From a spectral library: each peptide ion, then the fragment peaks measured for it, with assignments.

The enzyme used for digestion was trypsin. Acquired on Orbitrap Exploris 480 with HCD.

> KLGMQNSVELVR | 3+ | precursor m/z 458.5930
101.071 [72](imm. Q) 102.056 [88](imm. E)
104.054 [77](imm. M) 110.072 [239]
120.082 [254] 129.103 [625]
136.076 [171] 157.134 [118]
158.094 [62](y_1-NH3) 169.135 [62]
171.151 [68] 175.120 [376](y_1)
185.131 [48] 201.125 [60]
209.105 [112] 251.105 [99]
253.167 [524] 272.173 [267]
274.189 [90](y_2) 279.100 [80]
302.702 [199] 329.195 [78]
337.201 [74] 357.690 [53]
362.678 [66] 371.192 [103](b_7-H2O++)
374.214 [82] 375.241 [59]
380.197 [79](b_7++) 387.273 [234](y_3)
398.215 [62] 407.222 [71]
411.712 [97] 418.208 [86]
430.251 [58](b_4) 441.752 [68]
455.741 [56] 460.287 [57]
461.245 [52] 489.248 [88]
498.308 [72](y_4-H2O) 504.283 [56]
516.317 [999](y_4) 533.322 [56]
542.771 [63] 558.312 [98](b_5)
565.275 [209] 588.316 [70]
600.290 [173] 615.384 [293](y_5)
622.261 [45] 649.826 [85]
655.333 [51](b_6-NH3) 672.354 [120](b_6)
673.352 [166] 694.318 [283]
702.419 [93](y_6) 714.354 [48]
719.352 [159] 731.370 [178]
741.374 [80](b_7-H2O) 759.386 [134](b_7)
822.412 [298] 921.487 [47]
Match confidence: very strong, 99%

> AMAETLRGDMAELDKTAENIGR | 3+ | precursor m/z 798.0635
104.054 [130](imm. M) 110.072 [139]
120.082 [221] 127.087 [159]
129.103 [820] 136.077 [287]
166.062 [129] 175.090 [222](a_2)
175.120 [286](y_1) 201.125 [118]
203.086 [167](b_2) 226.120 [174]
244.131 [121](internal DK) 251.152 [256]
261.125 [139] 374.210 [143]
444.750 [255](y_8++) 445.253 [269](y_8++ M+1)
459.268 [147](y_4) 502.262 [168](y_9++)
558.806 [139](y_10++) 588.312 [143](y_5)
623.286 [225] 659.349 [523](y_6)
694.319 [257] 703.822 [268]
744.365 [110] 760.398 [999](y_7)
766.407 [115] 770.419 [200]
774.722 [112] 783.378 [127]
792.059 [244](p-H2O+++) 792.389 [414](p-NH3+++)
793.402 [264] 795.373 [172]
833.886 [337] 834.385 [376]
852.392 [698] 867.422 [115](b_16++)
888.492 [265](y_8) 890.433 [172]
890.934 [231] 891.422 [145]
905.432 [152] 923.430 [553]
925.952 [348] 936.004 [127]
945.459 [207](b_9) 951.466 [130]
1003.534 [339] 1004.514 [158]
1024.482 [210](b_19++) 1038.527 [126]
1060.537 [145] 1095.553 [212](y_20++)
1147.513 [173] 1239.568 [149]
1276.569 [366](b_12) 1278.567 [127]
1284.595 [124] 1389.663 [139](b_13)
1407.636 [112] 1504.684 [309](b_14)
Match confidence: very strong, 99%